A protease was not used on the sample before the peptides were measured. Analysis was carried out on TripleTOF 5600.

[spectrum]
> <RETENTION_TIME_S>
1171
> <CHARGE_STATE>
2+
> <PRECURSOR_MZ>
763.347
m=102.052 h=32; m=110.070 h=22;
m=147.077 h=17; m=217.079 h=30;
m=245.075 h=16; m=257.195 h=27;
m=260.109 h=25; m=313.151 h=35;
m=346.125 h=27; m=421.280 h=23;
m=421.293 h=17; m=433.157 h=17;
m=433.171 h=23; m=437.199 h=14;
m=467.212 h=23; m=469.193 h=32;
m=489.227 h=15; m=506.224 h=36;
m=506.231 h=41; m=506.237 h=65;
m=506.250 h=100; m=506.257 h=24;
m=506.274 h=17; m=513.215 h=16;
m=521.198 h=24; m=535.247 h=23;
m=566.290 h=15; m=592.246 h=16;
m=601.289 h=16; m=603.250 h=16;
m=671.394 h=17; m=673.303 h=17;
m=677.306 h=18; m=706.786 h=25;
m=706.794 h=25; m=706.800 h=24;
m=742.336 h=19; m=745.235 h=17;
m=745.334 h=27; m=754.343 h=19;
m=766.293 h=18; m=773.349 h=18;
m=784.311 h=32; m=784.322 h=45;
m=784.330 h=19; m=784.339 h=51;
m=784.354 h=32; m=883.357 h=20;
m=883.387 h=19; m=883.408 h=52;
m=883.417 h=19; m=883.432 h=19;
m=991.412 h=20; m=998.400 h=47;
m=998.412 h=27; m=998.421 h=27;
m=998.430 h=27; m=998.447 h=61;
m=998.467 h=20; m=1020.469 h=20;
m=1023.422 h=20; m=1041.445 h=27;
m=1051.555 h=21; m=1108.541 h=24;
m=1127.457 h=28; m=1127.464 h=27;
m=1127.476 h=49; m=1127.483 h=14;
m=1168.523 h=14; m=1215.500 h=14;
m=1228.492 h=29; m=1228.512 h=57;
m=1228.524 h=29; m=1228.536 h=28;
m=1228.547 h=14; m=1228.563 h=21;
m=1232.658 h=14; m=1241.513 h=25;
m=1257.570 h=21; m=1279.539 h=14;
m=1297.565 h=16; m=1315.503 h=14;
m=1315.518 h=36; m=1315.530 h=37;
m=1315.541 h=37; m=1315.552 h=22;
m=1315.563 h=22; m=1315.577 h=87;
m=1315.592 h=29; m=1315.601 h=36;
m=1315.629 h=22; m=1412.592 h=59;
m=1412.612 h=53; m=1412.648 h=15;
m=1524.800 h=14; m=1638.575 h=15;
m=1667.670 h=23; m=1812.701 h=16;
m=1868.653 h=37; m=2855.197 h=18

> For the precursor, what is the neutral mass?
First m/z − 1.00728, then × 2: 1524.679 Da.

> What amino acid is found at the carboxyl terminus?
That is glutamate (E).

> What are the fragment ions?
506.237  y(4)
784.330  y(6) +YD
883.408  y(7) +V
998.421  y(8) +D
1127.464  y(9) +E
1228.512  y(10) +T
1315.552  y(11) +S
1412.592  y(12) +P
706.800  y(12)++
1279.539  b(11)
603.250  y(5)-H2O
754.343  prec-H2O++

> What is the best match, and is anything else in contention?
LPSTEDVYDCRVE 99%

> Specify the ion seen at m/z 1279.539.
mz=1279.539; ion=b(11); description=the first 11 residues (LPSTEDVYDCR), charge 1+

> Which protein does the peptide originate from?
HLA class II histocompatibility antigen, DR alpha chain (HLA-DRA, P01903), residues 179 to 191.

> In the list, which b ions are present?
b11.

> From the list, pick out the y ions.
y4, y6, y7, y8, y9, y10, y11 and y12.